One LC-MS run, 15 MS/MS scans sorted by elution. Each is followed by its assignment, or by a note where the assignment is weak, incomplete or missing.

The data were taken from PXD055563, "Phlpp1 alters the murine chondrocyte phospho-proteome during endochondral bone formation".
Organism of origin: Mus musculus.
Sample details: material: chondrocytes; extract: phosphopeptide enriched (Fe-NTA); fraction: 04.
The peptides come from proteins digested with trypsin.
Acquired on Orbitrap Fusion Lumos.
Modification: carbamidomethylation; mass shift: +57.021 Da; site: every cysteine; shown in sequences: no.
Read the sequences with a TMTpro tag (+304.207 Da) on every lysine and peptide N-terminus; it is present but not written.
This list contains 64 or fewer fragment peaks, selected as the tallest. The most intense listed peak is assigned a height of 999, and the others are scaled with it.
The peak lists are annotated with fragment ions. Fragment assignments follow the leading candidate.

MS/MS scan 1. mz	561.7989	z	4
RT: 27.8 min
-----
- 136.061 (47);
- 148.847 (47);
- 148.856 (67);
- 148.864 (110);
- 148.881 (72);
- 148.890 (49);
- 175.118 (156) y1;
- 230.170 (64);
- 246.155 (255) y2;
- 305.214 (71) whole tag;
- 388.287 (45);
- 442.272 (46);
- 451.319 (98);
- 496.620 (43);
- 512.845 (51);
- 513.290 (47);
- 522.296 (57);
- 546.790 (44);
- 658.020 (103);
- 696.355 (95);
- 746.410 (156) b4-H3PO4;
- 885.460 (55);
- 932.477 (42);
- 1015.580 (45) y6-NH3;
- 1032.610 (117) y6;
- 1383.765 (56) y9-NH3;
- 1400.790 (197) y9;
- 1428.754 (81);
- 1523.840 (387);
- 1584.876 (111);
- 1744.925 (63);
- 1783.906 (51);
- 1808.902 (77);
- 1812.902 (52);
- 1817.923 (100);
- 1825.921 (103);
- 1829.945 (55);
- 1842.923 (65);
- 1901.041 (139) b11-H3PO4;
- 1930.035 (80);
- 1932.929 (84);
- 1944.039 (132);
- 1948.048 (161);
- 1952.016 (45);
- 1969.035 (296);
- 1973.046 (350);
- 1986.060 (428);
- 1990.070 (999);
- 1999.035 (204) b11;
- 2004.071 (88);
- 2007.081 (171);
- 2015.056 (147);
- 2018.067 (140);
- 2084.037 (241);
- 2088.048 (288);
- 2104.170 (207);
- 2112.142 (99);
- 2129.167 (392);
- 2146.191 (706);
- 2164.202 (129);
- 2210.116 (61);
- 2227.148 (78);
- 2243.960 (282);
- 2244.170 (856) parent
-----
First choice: SRES(+79.97)PRDQKPEAR (confidence 0.75); alternatively S(+79.97)RESPRDQKPEAR (confidence 0.15)
Protein's organism: Mus musculus

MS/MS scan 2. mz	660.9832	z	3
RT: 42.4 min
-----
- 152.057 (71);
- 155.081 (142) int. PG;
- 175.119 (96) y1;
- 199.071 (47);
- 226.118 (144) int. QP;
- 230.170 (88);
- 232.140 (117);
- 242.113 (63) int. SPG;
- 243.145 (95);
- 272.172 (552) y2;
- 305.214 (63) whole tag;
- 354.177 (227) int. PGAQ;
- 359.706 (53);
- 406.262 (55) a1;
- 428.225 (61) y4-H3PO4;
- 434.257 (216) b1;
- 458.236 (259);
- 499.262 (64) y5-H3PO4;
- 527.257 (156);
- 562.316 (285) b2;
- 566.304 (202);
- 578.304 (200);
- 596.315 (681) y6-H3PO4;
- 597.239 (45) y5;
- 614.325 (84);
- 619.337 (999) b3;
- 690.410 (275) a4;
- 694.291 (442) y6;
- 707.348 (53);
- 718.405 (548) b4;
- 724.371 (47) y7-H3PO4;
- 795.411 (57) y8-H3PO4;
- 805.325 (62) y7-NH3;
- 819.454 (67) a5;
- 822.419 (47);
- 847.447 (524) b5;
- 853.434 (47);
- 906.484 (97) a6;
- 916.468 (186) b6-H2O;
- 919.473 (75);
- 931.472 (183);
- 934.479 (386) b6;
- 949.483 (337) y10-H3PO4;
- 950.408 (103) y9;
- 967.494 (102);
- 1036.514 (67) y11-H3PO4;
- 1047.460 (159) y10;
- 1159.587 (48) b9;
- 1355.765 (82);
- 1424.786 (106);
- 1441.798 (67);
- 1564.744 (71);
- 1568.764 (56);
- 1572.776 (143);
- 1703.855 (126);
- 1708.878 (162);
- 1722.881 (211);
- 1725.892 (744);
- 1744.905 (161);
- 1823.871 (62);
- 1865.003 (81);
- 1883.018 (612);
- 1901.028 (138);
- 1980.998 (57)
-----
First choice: EQGVESPGAQPASS(+79.97)PR (confidence 0.90); alternatively EQGVESPGAQPAS(+79.97)SPR (confidence 0.05)
Protein's organism: Mus musculus

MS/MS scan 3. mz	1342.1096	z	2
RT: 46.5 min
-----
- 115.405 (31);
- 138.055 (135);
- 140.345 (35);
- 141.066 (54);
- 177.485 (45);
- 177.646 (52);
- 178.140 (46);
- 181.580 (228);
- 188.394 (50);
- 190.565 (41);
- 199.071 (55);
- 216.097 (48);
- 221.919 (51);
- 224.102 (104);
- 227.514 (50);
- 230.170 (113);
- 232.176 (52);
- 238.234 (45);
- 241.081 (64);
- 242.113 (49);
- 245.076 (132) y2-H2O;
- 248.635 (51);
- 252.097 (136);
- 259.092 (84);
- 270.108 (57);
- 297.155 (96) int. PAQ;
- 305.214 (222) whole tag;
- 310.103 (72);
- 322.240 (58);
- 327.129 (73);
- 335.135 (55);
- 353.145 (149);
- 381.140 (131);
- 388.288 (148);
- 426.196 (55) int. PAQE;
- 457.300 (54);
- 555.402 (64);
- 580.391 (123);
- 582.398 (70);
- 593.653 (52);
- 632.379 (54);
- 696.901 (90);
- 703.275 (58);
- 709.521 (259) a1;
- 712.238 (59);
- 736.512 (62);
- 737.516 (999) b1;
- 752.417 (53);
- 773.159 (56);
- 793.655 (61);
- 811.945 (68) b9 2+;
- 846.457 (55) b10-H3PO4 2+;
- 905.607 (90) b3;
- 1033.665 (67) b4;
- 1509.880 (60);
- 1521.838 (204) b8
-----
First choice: KPAQETEETS(+79.97)SQESAEED (confidence 0.65); alternatively KPAQETEETSSQES(+79.97)AEED (confidence 0.10); alternatively KPAQETEETSS(+79.97)QESAEED (confidence 0.10); alternatively anything else (confidence 0.15)
Protein's organism: Mus musculus

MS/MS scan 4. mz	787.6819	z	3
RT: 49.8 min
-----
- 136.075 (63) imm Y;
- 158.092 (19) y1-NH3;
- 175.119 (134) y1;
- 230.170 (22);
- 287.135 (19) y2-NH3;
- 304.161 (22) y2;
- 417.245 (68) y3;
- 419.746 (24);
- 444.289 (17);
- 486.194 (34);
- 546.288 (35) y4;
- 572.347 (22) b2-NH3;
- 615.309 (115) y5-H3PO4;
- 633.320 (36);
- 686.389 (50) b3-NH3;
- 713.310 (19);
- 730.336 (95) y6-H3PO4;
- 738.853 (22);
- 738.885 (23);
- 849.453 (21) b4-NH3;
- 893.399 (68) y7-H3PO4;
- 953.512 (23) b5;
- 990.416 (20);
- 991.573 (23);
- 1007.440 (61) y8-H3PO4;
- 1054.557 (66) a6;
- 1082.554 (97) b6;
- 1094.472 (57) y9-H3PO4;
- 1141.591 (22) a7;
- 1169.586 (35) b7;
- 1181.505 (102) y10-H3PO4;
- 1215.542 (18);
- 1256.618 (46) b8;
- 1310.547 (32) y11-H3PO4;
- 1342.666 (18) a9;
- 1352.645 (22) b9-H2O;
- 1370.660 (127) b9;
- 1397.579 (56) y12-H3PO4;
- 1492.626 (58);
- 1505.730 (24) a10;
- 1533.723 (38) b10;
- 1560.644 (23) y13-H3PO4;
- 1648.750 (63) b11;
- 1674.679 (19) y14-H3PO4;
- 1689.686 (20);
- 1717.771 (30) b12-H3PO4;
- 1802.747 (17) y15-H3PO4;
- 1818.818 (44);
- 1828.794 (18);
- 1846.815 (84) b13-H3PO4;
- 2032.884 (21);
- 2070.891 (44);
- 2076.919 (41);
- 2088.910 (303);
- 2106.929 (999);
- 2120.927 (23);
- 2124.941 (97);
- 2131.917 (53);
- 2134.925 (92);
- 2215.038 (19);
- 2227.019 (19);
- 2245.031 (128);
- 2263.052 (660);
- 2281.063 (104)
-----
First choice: RQNYSESSNYDS(+79.97)ELER (confidence 0.99)
Protein's organism: Mus musculus

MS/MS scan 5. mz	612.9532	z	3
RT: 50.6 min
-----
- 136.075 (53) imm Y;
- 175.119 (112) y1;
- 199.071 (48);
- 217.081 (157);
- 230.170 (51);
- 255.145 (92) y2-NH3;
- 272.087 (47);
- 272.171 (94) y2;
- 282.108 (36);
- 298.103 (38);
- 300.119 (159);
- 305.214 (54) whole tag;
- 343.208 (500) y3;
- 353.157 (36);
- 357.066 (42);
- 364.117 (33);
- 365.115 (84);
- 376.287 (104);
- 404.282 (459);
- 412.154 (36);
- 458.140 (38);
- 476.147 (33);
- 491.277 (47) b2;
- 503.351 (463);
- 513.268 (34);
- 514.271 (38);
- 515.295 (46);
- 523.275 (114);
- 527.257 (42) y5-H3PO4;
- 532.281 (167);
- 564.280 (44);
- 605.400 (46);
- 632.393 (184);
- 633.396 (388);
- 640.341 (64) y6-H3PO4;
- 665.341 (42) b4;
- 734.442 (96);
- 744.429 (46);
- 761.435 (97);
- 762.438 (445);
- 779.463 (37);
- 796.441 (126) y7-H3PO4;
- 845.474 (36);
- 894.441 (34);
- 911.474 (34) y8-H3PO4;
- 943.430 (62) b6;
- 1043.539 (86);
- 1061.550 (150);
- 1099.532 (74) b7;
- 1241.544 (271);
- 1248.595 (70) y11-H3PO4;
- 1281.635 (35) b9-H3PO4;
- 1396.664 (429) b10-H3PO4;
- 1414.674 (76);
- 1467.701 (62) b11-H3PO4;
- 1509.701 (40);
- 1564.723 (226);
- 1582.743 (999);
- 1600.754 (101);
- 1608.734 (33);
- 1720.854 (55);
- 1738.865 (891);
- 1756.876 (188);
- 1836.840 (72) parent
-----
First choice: GESSYDRLS(+79.97)DAPR (confidence 0.99)
Protein's organism: Mus musculus

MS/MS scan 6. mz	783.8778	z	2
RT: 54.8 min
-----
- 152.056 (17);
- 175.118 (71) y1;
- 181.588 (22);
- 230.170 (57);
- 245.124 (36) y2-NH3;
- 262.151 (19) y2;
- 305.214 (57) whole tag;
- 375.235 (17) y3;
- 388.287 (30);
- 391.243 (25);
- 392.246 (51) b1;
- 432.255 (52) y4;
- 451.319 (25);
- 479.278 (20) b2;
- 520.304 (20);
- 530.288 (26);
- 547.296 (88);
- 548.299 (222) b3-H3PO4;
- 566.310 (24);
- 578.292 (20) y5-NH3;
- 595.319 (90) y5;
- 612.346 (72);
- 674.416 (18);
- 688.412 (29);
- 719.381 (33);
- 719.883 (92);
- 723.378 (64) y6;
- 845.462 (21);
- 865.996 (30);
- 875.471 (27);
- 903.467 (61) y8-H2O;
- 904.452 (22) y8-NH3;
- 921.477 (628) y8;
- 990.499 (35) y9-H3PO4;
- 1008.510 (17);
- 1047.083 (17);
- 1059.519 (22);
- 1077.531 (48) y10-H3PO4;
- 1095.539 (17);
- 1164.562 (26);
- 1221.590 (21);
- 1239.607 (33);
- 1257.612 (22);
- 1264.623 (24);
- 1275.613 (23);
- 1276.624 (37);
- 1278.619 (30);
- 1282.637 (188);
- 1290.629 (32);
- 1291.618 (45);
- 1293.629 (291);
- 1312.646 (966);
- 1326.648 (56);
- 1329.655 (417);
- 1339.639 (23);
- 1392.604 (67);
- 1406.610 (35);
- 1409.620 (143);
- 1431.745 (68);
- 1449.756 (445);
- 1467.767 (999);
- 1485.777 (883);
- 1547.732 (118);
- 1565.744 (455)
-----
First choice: SSS(+79.97)PTQYGLSR (confidence 0.95)
Protein's organism: Mus musculus

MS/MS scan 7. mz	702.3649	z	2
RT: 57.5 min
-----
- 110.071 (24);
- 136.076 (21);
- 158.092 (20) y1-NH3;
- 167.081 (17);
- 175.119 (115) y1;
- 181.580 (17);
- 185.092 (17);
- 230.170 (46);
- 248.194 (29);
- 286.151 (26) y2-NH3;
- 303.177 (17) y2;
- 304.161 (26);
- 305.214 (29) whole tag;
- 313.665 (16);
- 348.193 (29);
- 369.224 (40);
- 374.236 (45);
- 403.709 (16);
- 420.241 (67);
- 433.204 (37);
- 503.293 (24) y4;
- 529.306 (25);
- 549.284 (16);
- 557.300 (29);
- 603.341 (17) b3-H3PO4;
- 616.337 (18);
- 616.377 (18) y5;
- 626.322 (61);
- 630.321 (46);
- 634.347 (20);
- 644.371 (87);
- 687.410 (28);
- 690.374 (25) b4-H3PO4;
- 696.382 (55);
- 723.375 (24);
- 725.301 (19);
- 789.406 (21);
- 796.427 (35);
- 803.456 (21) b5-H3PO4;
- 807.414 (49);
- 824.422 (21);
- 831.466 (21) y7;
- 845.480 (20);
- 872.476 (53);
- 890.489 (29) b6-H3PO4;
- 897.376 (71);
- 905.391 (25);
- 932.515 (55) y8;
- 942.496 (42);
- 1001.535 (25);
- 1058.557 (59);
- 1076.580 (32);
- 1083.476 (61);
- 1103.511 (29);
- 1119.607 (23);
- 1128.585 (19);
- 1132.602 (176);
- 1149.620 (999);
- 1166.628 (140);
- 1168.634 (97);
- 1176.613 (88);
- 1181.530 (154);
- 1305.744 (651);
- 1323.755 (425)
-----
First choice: S(+79.97)TQSLSLQR (confidence 0.90)

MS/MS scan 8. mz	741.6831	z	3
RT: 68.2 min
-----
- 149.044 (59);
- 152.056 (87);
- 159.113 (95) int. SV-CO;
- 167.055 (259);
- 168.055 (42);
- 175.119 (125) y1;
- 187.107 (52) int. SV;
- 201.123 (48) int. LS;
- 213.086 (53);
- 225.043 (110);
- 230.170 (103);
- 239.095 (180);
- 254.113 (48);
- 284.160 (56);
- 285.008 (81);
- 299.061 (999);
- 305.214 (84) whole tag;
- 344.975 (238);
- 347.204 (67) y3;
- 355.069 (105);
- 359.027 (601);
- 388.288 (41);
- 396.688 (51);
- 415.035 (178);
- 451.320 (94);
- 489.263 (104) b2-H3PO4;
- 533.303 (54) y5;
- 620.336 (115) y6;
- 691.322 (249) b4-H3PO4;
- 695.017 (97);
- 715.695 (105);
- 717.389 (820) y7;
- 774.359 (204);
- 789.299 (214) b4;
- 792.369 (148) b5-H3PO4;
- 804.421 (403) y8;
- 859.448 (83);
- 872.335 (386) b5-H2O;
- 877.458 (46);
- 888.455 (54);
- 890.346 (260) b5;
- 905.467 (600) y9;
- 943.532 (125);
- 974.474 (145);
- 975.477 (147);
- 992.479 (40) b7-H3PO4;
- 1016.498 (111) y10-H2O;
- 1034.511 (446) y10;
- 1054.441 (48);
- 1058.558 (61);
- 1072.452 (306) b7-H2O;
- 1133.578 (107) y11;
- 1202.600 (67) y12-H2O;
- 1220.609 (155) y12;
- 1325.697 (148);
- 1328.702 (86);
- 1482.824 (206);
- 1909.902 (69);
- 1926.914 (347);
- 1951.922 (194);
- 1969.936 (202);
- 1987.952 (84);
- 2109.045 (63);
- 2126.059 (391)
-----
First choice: S(+79.97)DSDTLSVETSPSSVATR (confidence 0.55); alternatively SDS(+79.97)DTLSVETSPSSVATR (confidence 0.45)
Protein's organism: Mus musculus

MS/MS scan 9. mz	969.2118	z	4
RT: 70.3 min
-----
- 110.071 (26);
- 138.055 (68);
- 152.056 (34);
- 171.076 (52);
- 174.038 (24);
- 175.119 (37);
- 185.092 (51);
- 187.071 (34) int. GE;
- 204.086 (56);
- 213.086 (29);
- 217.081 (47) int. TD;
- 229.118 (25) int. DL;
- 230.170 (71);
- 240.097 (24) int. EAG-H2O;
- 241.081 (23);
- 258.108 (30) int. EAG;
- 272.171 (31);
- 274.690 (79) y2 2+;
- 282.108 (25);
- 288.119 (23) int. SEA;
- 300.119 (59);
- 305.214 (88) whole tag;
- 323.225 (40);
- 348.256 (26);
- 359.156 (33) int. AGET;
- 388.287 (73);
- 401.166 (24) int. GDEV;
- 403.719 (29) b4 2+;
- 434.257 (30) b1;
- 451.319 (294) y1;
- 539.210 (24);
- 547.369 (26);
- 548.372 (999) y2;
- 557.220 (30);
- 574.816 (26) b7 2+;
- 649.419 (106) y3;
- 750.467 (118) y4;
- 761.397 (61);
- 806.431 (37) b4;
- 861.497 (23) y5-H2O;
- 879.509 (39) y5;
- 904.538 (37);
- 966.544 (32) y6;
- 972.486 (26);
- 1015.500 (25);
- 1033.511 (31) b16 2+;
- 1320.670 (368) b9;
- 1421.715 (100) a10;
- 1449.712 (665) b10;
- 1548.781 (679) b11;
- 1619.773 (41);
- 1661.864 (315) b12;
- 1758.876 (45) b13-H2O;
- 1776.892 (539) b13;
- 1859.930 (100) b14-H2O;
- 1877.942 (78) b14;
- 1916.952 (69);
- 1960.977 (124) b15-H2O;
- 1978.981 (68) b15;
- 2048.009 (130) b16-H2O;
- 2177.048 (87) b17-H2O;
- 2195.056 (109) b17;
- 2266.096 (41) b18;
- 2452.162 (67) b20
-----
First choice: ERTDLTQGDEVIDTTSEAGETS(+79.97)STSETTPK (confidence 0.40); alternatively ERTDLTQGDEVIDTTSEAGETSS(+79.97)TSETTPK (confidence 0.30); alternatively ERTDLTQGDEVIDTTSEAGET(+79.97)SSTSETTPK (confidence 0.15); alternatively ERTDLTQGDEVIDTTSEAGETSST(+79.97)SETTPK (confidence 0.10)
Protein's organism: Mus musculus

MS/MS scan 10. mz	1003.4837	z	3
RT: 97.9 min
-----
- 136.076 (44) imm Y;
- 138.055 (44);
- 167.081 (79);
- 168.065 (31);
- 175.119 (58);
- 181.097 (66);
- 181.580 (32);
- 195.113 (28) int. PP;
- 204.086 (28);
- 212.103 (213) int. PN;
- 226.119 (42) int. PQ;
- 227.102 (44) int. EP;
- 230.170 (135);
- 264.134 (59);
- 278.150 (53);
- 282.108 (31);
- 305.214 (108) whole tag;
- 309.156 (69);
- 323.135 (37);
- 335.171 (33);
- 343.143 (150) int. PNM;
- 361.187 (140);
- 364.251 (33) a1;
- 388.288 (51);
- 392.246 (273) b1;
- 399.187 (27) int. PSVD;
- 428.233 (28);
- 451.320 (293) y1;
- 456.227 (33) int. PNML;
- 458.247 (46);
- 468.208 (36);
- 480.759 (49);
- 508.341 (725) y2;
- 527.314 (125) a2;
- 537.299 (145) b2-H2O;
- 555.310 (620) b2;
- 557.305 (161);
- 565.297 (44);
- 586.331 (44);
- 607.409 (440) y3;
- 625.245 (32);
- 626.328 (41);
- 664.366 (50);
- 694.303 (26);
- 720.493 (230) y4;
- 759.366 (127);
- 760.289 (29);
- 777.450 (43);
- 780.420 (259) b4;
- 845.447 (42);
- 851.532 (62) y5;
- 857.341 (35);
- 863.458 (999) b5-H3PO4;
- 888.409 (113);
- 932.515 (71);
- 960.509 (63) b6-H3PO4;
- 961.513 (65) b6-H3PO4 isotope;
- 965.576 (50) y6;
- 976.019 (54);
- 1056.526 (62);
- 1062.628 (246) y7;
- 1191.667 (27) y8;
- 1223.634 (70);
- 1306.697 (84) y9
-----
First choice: SYPQT(+79.97)PPPS(+79.97)PSVDEPNMLVGK (confidence 0.85); alternatively SYPQT(+79.97)PPPSPS(+79.97)VDEPNMLVGK (confidence 0.15)
Protein's organism: Mus musculus

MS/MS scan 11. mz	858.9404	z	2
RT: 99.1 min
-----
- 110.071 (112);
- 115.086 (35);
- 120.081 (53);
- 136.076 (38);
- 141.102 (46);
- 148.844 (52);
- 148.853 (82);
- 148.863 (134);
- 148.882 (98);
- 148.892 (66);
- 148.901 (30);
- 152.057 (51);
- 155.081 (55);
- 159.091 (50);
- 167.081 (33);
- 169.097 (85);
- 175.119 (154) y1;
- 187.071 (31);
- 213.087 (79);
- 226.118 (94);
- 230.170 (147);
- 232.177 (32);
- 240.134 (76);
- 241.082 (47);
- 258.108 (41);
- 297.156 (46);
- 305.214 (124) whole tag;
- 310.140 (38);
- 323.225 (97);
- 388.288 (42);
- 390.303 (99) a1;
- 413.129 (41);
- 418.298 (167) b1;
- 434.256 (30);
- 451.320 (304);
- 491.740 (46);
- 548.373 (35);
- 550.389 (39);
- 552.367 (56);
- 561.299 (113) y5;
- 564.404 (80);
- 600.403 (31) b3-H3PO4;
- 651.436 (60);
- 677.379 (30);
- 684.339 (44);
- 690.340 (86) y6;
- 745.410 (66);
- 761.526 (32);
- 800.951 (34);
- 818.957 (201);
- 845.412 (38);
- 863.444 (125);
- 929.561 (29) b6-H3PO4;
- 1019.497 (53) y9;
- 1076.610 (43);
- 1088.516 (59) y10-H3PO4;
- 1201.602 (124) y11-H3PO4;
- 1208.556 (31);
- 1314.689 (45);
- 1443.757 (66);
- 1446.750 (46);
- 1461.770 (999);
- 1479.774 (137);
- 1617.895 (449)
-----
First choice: ILS(+79.97)LSEEGSLER (confidence 0.95)
Protein's organism: Mus musculus

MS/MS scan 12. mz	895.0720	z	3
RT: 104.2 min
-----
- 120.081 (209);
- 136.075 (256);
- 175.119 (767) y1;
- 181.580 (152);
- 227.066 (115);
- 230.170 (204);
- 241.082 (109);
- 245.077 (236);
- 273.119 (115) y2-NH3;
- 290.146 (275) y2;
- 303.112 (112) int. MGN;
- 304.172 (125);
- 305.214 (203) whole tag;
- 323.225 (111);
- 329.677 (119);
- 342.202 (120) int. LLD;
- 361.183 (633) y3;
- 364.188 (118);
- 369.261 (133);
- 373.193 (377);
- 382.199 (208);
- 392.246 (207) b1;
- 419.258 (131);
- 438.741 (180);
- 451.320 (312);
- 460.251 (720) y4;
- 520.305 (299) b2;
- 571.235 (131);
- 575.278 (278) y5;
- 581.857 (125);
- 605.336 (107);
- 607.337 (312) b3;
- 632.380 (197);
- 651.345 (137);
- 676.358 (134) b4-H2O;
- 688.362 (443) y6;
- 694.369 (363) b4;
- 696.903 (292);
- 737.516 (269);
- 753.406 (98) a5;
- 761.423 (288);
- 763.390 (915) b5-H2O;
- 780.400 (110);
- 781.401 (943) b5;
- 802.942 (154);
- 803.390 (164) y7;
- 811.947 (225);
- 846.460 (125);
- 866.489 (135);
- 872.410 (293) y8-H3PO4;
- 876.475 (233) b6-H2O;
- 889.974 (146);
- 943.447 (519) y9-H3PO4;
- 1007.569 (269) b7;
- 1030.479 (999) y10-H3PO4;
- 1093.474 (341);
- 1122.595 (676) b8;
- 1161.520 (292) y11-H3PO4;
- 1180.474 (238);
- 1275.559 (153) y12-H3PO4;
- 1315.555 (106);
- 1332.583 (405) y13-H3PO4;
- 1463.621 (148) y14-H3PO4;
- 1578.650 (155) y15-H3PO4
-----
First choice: SQSSSLLDMGNMSAS(+79.97)DLDVADR (confidence 0.99)
Protein's organism: Mus musculus

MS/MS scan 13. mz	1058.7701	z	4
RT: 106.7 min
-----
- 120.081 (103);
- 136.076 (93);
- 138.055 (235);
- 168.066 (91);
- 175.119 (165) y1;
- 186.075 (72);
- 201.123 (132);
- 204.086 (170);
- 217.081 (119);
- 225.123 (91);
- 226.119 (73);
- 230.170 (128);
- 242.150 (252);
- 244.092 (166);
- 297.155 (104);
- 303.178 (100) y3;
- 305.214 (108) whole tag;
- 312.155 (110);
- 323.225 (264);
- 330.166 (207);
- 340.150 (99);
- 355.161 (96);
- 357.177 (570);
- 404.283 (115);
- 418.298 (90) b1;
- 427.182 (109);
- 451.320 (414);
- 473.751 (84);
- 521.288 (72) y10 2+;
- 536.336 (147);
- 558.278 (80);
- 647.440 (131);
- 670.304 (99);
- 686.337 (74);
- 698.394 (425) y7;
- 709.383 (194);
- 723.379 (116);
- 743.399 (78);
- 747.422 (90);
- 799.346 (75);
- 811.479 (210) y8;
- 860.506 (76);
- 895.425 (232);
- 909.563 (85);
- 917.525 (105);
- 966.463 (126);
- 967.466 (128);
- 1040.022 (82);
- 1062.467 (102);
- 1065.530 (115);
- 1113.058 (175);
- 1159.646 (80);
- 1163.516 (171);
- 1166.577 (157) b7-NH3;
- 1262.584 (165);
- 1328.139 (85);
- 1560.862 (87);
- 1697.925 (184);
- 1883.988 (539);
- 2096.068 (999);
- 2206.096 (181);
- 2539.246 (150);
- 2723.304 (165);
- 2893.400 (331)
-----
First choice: LQDIS(+79.97)ELLATGVGLSDSEVEPDGEHNTTELPQAVAGR (confidence 0.50); alternatively anything else (confidence 0.50)

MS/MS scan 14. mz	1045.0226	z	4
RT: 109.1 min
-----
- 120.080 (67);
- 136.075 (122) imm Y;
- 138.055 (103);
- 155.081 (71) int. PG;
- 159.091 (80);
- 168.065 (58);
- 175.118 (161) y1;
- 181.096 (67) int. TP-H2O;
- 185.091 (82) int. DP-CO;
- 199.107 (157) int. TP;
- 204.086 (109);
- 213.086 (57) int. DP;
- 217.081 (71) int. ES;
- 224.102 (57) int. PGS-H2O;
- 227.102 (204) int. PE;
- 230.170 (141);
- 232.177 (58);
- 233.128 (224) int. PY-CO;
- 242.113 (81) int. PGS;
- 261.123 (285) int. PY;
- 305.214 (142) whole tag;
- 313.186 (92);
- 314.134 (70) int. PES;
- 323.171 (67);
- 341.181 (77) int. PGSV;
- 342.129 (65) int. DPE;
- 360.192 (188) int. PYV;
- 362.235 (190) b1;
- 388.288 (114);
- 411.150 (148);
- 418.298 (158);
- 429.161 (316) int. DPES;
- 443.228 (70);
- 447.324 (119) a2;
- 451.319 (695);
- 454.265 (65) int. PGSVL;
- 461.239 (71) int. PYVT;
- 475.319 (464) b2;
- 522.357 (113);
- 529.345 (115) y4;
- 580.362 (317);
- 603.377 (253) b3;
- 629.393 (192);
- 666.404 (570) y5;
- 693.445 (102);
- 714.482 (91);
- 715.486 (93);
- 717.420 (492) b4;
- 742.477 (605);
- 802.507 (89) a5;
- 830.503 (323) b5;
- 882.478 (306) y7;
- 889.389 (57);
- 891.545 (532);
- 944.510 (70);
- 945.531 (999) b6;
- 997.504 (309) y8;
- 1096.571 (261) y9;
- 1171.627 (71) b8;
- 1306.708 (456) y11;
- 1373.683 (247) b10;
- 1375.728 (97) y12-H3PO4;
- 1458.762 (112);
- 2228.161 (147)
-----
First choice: GIQNIDPESDPYVTPGSVLGGTTTS(+79.97)PIVDTDHQLLR (confidence 0.75); alternatively GIQNIDPESDPYVT(+79.97)PGSVLGGTTTSPIVDTDHQLLR (confidence 0.05); alternatively anything else (confidence 0.20)

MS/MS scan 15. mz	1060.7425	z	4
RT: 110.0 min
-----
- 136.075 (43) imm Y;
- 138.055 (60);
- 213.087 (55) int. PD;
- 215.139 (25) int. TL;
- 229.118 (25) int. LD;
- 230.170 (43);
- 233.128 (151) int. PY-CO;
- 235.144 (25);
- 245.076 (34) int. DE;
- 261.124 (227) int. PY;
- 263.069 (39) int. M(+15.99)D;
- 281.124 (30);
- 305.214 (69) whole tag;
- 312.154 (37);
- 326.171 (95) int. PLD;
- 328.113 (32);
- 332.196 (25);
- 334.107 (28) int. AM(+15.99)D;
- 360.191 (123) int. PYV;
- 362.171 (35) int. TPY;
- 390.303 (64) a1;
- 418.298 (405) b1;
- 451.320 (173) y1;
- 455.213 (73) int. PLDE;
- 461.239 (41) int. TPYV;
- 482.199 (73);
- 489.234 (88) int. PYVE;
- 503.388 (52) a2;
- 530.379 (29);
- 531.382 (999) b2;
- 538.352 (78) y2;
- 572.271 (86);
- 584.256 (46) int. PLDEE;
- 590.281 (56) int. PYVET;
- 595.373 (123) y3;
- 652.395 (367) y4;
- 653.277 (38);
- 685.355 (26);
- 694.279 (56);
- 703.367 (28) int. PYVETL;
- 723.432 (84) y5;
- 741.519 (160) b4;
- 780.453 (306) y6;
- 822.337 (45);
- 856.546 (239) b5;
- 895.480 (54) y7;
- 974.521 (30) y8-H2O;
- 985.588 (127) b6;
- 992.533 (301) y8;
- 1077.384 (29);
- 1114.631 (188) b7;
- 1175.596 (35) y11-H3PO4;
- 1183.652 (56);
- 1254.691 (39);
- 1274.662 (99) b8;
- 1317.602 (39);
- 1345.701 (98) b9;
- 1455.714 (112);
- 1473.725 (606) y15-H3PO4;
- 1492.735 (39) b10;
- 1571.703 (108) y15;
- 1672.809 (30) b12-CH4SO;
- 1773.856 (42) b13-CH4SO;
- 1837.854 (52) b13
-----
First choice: LIPLDEECAM(+15.99)DETPYVETLEPGGSGGS(+79.97)PDGAGGSK (confidence 0.90); alternatively LIPLDEECAM(+15.99)DETPYVETLEPGGS(+79.97)GGSPDGAGGSK (confidence 0.10)
Protein's organism: Mus musculus